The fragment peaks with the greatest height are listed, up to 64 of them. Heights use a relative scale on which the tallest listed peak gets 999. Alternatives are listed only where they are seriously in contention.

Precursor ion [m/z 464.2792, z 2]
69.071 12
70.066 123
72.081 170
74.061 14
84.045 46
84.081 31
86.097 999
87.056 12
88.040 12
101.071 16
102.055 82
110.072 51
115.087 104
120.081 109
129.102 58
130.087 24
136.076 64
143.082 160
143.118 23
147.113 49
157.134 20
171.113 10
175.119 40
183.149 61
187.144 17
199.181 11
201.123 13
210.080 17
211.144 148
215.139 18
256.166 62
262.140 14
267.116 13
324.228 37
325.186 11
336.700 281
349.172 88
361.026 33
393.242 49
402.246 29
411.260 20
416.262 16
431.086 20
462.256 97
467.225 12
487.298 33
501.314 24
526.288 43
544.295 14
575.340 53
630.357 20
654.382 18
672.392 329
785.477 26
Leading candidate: AALPLLSDK
Confidence: 0.99
PTMs: none
Formula: C42H74N10O13
Theoretical neutral mass: 926.5437 Da
Mass error: +0.2 ppm
Matched intensity: 75%
Bond coverage: 7 of 8
Peak identities: 70.066 is Imm-P, 84.081 is Imm-K-NH3, 86.097 is Imm-L/I, 88.040 is Imm-D, 115.087 is a2+, 129.102 is y1-H2O+, 130.087 is y1-NH3+, 143.082 is b2+, 147.113 is y1+, 183.149 is internal-LP-CO, 201.123 is internal-LS, 211.144 is internal-LP, 256.166 is b3+, 262.140 is y2+, 324.228 is internal-LPL, 336.700 is y6++, 349.172 is y3+, 393.242 is y7++, 411.260 is internal-PLLS, 462.256 is y4+, 526.288 is internal-PLLSD, 575.340 is y5+, 654.382 is y6-H2O+, 672.392 is y6+, 785.477 is y7+

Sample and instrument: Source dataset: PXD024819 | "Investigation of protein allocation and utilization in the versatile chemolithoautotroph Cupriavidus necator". The sample was taken from Cupriavidus necator H16. Experimental condition: strain: H16 (DSM 428); genome: GCA_000009285.2; material: whole cells; setting: chemostat steady state; medium: minimal medium, ammonium limitation (fructose carbon source); dilution rate: 0.20 per hour. The protease used was trypsin. Note that the data were acquired on Q Exactive HF with HCD fragmentation.